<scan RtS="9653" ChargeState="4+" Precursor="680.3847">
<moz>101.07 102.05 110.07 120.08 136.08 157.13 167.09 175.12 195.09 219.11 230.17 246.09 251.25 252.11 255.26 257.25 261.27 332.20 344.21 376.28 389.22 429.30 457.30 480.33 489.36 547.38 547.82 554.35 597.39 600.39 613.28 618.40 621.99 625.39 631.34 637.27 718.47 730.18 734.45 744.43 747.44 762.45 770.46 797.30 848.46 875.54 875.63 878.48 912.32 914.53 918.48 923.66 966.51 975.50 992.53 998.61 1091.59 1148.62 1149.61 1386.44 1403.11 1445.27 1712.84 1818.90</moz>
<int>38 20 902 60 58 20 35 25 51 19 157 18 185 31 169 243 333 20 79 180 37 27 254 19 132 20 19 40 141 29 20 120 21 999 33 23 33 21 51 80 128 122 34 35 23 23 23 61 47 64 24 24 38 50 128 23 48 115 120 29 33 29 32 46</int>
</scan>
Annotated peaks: immonium E (102.05); immonium H (110.07); immonium F (120.08); GH-CO internal (167.09); GH internal (195.09); FA internal (219.11); tag ion (230.17); NM internal (246.09); GHG internal (252.11); LFA internal (332.20); b(1)+ (344.21); y(1)+ (376.28); FAIG internal (389.22); a(2)+ (429.30); b(2)+ (457.30); y(2)+ (489.36); b(3)+ (554.35); a(4)+ (597.39); y(3)-H2O+ (600.39); y(3)+ (618.40); b(4)+ (625.39); a(5)+ (734.45); b(5)-H2O+ (744.43); y(4)+ (747.44); b(5)+ (762.45); b(6)+ (875.54); y(6)-NH3+ (975.50); y(6)+ (992.53); y(7)+ (1091.59); y(8)+ (1148.62)
What it could be:
1. (tmt)-NLPAHLFAIGIGHGVNMEELK(tmt): 0.99
Precursor mass error: +0.2 ppm
Matched intensity: 68%
Bonds covered: 13 of 20
Protein: Collagen, type VI, alpha (MGAL_10B046108, A0A8B6EL31)
Taxon: Mytilus galloprovincialis
Precursor neutral mass: 2717.510 Da
Residues whose order the peaks leave open: F7-H13, N16-M17

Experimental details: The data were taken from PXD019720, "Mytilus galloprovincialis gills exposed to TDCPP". Species sampled: Mytilus galloprovincialis. Conditions of this sample: run type: fraction series; material: gills; mixed conditions: control, solvent control (acetone) and TDCPP 10 µg/L at 7 and 28 days; extract: high pH reversed-phase peptide fraction; fraction: fraction 7. Peptides were produced with trypsin as the protease. Spectra from LTQ Orbitrap Elite.